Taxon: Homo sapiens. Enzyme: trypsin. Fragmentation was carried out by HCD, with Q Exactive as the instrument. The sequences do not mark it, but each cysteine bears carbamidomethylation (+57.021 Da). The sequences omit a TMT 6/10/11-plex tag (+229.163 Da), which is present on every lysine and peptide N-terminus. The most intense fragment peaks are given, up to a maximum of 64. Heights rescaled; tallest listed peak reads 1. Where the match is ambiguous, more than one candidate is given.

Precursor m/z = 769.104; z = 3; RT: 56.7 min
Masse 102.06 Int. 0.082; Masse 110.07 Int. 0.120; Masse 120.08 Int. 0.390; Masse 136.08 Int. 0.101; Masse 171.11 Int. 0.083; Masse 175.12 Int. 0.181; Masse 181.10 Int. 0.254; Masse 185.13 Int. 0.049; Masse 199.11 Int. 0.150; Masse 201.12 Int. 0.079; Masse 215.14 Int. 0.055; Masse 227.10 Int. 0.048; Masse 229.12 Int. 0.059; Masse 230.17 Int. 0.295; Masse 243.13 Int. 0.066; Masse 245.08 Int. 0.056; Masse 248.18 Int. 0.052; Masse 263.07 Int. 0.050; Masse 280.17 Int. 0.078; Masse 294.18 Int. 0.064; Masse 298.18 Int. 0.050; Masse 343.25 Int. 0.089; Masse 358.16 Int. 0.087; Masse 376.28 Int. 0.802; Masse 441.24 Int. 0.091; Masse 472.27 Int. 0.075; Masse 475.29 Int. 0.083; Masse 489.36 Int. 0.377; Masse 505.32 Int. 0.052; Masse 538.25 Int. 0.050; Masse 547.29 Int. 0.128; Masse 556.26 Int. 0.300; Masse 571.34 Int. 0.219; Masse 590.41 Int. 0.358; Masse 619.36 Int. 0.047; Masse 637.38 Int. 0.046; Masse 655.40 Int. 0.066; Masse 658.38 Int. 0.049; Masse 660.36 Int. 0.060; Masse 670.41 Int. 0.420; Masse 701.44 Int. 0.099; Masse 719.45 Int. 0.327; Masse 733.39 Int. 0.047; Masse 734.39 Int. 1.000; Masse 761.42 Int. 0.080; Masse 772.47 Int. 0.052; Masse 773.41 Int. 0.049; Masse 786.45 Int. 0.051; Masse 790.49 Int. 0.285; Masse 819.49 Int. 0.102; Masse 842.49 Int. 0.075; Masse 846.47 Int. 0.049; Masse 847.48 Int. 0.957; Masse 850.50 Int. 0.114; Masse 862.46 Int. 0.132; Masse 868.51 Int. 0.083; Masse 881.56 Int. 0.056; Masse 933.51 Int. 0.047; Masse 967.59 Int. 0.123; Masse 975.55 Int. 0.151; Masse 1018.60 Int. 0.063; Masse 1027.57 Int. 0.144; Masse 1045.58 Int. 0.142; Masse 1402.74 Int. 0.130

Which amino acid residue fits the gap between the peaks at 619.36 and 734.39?
The gap is 115.03, which matches aspartate (D), residue mass 115.03.

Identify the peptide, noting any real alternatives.
IFEDIPTLEDLAETLK, probability 0.99

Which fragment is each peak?
734.39 [b4], 847.48 [b5], 376.28 [y1], 120.08 [imm F], 489.36 [y2], 590.41 [y3], 719.45 [y4], 556.26 [int PTLED], 230.17 [whole tag], 790.49 [y5], 181.10 [int PT-H2O], 199.11 [int PT], 1027.57 [b7-H2O], 1045.58 [b7], 1402.74 [b10], 819.49 [a5], 701.44 [y4-H2O], 441.24 [int PTLE], 343.25 [b1], 358.16 [int EDI], 171.11 [int PT-CO], 102.06 [imm E], 201.12 [int DI-CO], 243.13 [int LE], 1018.60 [y7], 229.12 [int DI], 245.08 [int ED], 215.14 [int TL], 185.13 [int LA], 619.36 [b3]

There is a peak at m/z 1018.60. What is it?
Identity of m/z 1018.60: y7 - the last 7 residues (DLAETLK), charge 1+.

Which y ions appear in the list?
y1, y2, y3, y4, y5 and y7.

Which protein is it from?
Gamma-interferon-inducible protein 16 (IFI16, Q16666), residues 68 to 83.

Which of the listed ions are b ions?
b1, b3, b4, b5, b7 and b10.